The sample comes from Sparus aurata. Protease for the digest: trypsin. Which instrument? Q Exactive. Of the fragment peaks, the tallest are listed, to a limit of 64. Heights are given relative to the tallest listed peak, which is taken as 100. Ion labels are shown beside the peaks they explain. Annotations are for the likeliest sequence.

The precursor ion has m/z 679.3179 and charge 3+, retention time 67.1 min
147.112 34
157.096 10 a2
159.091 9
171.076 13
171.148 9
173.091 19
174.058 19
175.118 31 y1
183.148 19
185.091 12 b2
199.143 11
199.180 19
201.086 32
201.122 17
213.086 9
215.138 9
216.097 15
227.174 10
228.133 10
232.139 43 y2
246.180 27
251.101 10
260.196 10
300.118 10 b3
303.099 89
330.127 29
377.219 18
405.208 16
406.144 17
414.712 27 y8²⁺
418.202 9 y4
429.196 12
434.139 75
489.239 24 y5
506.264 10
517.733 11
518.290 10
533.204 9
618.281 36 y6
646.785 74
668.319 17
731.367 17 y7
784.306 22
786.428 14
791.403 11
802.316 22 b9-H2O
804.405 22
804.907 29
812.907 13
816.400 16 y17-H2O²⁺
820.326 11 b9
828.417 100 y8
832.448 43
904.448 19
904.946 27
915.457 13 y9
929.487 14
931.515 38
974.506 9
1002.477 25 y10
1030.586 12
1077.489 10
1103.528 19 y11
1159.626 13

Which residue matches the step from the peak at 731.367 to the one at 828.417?
Difference 97.050, in line with proline (P) (residue mass 97.053).

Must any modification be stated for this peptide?
Nope.

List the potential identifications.
SPDSASSSTITSSPLEAADGR - very high, 99%

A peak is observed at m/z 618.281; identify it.
The ion at m/z 618.281 is y6, corresponding to the last 6 residues (EAADGR), charge 1+.

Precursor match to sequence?
-1.1 ppm, based on a calculated m/z of 679.3187.

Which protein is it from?
Neurobeachin (LRBA, A0A671U652), residues 989 to 1009.